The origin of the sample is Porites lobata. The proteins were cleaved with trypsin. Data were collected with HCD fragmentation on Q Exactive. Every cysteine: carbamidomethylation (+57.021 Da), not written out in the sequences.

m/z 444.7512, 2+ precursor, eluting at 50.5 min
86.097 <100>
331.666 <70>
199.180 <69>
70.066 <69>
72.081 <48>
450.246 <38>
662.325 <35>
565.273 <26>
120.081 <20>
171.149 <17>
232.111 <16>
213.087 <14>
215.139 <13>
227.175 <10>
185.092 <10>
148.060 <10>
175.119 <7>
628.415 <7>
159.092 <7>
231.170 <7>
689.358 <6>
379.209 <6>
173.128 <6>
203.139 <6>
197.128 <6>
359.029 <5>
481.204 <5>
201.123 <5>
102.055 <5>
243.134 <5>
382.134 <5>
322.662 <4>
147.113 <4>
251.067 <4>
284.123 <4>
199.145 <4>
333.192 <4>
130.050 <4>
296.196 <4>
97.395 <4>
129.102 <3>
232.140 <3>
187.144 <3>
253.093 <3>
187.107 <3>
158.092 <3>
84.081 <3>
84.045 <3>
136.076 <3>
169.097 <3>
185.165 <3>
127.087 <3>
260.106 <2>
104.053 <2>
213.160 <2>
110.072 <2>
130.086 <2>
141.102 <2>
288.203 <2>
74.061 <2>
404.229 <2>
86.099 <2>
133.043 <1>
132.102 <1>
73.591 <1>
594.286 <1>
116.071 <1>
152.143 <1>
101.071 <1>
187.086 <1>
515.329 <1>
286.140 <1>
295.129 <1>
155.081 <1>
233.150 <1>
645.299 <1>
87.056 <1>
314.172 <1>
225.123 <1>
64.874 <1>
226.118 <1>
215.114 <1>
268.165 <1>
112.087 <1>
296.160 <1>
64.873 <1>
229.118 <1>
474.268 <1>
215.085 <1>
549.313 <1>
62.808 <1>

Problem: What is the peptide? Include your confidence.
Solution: LIPDAFGR
Match probability: 99%
Other possibilities: none

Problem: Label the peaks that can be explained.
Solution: imm. P (70.07); imm. L/I (86.10); imm. R-NH3 (112.09); imm. F (120.08); y1-NH3 (158.09); y1 (175.12); int(PD-CO) (185.09); a2 (199.18); int(PD) (213.09); y2-NH3 (215.11); b2 (227.18); y2 (232.14); int(PDA) (284.12); y6-H2O²⁺ (322.66); y6²⁺ (331.67); y3 (379.21); y4 (450.25); y5 (565.27); y6-NH3 (645.30); y6 (662.33)

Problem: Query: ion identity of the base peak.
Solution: m/z 86.097 is identified as imm. L/I, representing the immonium ion of leucine or isoleucine.

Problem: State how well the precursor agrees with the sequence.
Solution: The m/z calculates to 444.7505, so the error is +1.5 ppm.

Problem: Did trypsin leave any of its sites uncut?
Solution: No, none.